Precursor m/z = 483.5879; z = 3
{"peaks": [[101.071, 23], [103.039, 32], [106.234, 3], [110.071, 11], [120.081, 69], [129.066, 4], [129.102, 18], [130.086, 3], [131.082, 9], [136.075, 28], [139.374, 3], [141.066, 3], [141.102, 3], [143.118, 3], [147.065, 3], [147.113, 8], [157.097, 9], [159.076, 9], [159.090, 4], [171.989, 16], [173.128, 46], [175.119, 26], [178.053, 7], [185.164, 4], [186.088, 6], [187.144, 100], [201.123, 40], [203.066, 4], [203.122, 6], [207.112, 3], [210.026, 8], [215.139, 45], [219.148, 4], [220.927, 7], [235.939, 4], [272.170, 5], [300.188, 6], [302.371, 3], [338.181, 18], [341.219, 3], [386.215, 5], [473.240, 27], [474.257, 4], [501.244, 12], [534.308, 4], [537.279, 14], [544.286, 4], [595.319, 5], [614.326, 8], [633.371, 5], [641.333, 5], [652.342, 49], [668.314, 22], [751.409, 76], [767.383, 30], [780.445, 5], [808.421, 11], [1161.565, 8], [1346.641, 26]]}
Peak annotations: y1 (175.119), y2 (272.170), y4 (386.215), y5 (473.240), y6 (544.286), y7 (641.333), b2 (201.123), b3 (338.181), b7 (808.421), a2 (173.128), imm(H) (110.071)
Proposed peptides:
  LSHLELDPASGGPR (0.99)
Modified residues: none
Error: -0.0 ppm
Backbone bonds with an ion: 8 of 13
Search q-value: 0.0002
Observed mass: 1447.742 Da
Residues whose order the peaks leave open: L1-S2, L4-D7

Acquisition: The proteins were cleaved with trypsin. Mass spectrometer used: Orbitrap Fusion. Processing: isotope clusters collapsed and converted to charge 1; other peaks left as measured.